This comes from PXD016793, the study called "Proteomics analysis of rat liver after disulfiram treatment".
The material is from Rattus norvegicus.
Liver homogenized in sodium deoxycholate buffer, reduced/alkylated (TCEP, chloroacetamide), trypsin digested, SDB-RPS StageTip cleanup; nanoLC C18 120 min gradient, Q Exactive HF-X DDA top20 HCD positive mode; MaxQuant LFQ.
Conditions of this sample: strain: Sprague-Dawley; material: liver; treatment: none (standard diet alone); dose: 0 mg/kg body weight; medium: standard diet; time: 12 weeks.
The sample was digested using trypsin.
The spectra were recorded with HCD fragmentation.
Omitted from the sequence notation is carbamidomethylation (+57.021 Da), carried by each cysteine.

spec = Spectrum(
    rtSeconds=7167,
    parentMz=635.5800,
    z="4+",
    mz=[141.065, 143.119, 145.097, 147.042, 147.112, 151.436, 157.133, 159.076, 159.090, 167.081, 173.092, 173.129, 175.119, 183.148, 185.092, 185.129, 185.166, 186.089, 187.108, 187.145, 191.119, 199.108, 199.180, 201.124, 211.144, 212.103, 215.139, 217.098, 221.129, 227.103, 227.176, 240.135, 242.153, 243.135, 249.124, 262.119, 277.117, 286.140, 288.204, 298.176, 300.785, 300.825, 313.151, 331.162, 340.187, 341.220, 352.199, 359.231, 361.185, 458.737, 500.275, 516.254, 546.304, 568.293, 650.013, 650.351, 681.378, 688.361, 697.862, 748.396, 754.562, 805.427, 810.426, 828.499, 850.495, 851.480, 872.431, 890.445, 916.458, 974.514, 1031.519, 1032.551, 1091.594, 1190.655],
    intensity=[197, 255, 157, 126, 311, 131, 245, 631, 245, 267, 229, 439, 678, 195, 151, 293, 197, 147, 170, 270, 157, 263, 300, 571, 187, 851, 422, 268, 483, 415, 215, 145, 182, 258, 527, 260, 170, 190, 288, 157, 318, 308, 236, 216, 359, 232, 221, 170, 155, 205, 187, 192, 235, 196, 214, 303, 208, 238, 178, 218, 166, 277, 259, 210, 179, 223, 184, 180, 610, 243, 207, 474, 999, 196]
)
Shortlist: {"ASATFNPELITHILDGSPENTRR": "good"}
Modifications: none; Molecular formula: C109H175N33O37; Monoisotopic mass: 2538.2827 Da; Error: +3.2 ppm; Share of listed intensity explained: 29%; Bond coverage: 9 of 22; Taxon: Rattus norvegicus; Observed mass: 2538.291 Da; Stretches of unproven order: A1-S2, A3-T4, F5-N6, P7-I10, H12-L14, G16-E19, N20-R22
What each peak is:
m/z 212.103: b3-18
m/z 175.119: y1
m/z 159.076: b2
m/z 916.458: y8
m/z 340.187: internal PEL
m/z 650.351: y17(3+) 13C
m/z 974.514: y17(2+)
m/z 313.151: b4-18
m/z 546.304: y4
m/z 352.199: internal ITH
m/z 748.396: y13(2+)
m/z 331.162: b4
m/z 650.013: y17(3+)
m/z 458.737: y8(2+)
m/z 141.065: b2-18
m/z 516.254: y9(2+)
m/z 286.140: internal LDG
m/z 697.862: y12(2+)